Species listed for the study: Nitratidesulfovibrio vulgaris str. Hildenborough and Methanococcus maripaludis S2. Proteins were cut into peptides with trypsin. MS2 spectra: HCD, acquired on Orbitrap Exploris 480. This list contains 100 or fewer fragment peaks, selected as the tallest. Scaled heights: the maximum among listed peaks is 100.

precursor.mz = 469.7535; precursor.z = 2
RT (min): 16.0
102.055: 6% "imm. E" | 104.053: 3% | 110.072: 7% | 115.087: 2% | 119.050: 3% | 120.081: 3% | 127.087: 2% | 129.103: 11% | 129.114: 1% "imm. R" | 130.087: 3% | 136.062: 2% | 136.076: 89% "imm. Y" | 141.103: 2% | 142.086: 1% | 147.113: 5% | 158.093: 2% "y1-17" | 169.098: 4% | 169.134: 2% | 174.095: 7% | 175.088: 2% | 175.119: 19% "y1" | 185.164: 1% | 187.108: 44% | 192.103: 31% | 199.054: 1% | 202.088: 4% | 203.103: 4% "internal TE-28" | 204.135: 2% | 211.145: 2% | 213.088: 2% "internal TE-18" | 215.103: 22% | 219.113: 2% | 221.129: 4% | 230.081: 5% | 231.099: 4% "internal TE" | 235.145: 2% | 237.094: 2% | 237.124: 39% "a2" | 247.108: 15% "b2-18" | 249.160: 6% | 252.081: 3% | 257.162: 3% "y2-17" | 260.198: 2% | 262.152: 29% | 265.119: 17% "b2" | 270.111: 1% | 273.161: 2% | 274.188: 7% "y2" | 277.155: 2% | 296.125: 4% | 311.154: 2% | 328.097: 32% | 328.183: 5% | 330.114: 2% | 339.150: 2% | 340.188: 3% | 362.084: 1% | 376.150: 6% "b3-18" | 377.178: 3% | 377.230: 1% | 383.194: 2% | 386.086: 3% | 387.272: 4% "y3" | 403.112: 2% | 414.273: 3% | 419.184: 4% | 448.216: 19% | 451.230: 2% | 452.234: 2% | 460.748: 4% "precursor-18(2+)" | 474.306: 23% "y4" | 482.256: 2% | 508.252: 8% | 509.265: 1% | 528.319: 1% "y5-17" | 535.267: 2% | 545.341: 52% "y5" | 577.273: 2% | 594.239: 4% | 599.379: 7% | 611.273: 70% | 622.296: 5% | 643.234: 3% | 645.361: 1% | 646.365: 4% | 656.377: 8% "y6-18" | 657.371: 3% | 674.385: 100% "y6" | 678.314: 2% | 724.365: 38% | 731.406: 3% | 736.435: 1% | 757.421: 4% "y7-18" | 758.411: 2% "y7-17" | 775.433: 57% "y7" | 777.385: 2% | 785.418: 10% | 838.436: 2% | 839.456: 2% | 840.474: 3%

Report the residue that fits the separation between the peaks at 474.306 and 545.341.
The two peaks differ by 71.035; this matches alanine (A), residue mass 71.037.

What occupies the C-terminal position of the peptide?
Arginine, i.e. R.

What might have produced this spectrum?
YTEASLVR
Confidence: 99%